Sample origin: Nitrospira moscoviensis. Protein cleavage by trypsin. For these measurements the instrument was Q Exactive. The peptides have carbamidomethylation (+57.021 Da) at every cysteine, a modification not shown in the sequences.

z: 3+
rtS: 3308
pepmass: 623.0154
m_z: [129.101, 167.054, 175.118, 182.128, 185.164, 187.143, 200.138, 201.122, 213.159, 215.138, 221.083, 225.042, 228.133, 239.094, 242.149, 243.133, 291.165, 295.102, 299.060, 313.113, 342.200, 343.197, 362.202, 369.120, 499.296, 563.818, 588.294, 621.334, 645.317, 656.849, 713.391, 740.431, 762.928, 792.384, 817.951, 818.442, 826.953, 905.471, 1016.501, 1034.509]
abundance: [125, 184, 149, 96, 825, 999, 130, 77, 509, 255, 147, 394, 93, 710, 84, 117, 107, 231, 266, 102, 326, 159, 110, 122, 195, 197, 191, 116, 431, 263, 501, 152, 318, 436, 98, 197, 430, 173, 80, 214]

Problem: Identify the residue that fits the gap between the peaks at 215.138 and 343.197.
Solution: The separation is 128.059, consistent with glutamine (Q) at residue mass 128.059.

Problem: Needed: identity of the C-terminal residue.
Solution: Arginine [R].

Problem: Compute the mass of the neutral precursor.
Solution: From (m/z − 1.00728) × 3 we get 1866.024 Da.

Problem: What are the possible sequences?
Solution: TIQVIADETRPVLQGAR
ID confidence: 99%
Other contenders: none

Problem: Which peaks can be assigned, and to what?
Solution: y1 = 175.118, y7 = 740.431, y9++ = 499.296, y10++ = 563.818, y11++ = 621.334, y12++ = 656.849, y13++ = 713.391, y14++ = 762.928, y15++ = 826.953, b2 = 215.138, b3 = 343.197, y15-H2O++ = 817.951, y15-NH3++ = 818.442, a2 = 187.143
Probably mixed in: VIEIFGPEASGK/2 at m/z 623.83, with b2 = 213.159, y3 = 291.165, b3 = 342.200, y4 = 362.202, y6 = 588.294, y7 = 645.317, y8 = 792.384, y9 = 905.471, y10 = 1034.509